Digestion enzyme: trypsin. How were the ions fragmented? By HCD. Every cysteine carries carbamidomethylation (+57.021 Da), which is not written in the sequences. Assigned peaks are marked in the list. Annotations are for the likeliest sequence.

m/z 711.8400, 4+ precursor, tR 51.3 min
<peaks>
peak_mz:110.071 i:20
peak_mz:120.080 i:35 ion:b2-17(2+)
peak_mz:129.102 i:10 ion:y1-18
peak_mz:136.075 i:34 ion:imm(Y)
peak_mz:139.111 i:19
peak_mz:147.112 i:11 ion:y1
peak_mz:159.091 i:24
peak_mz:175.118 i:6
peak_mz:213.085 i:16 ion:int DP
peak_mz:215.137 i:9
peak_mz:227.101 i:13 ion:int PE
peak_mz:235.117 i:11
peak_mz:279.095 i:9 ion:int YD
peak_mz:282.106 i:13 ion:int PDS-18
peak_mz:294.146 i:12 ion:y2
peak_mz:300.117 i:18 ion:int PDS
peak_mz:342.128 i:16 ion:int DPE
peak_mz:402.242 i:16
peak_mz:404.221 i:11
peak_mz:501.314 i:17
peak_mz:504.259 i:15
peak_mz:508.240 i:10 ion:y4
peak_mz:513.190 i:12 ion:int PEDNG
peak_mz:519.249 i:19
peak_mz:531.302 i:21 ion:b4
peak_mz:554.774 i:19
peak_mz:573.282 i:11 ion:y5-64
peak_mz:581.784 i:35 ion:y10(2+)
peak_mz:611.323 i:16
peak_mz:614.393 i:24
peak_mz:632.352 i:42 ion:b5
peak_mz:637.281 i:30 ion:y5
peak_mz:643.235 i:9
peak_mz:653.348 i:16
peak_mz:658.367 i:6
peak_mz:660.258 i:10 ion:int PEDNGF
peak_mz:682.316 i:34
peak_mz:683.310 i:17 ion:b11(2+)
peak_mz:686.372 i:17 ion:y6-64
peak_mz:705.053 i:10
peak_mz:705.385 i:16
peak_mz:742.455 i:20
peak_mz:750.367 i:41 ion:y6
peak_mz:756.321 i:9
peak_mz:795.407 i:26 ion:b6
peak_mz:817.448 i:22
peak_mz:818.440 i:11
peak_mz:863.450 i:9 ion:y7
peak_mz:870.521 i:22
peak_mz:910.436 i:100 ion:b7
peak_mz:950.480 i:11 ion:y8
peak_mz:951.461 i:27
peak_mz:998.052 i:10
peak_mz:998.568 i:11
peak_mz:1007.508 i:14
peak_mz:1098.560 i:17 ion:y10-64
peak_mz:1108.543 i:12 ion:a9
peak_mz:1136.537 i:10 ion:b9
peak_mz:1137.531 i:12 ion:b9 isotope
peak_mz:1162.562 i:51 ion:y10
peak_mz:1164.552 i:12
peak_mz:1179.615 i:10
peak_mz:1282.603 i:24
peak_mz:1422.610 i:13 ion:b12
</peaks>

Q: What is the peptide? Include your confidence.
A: {"RVFQTYDPEDNGFIPDSLLEDVM[Oxidation]K": 0.99}